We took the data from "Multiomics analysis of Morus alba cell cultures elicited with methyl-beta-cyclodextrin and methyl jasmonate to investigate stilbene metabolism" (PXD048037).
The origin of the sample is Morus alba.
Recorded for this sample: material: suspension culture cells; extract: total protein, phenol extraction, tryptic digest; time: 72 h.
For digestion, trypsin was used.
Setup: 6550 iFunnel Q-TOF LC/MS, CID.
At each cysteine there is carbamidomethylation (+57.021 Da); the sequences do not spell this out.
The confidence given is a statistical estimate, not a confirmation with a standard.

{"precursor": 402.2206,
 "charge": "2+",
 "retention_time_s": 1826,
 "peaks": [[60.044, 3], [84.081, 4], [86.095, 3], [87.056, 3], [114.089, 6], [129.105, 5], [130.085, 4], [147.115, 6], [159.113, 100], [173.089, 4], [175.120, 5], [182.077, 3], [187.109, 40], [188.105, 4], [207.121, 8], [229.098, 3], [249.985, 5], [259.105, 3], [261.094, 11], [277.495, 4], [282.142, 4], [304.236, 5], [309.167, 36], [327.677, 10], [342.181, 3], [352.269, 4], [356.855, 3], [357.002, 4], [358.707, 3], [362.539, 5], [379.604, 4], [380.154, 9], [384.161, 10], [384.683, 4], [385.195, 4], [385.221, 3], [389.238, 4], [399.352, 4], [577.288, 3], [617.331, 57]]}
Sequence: SVPMIEK
Posterior probability: 0.65
Measured neutral mass: 802.427 Da
Fragment assignments:
60.044 → a1
84.081 → K-NH3 immonium
86.095 → L/I immonium
130.085 → y1-NH3
147.115 → y1
159.113 → a2
187.109 → b2
309.167 → y5++
358.707 → y6++
389.238 → y3
617.331 → y5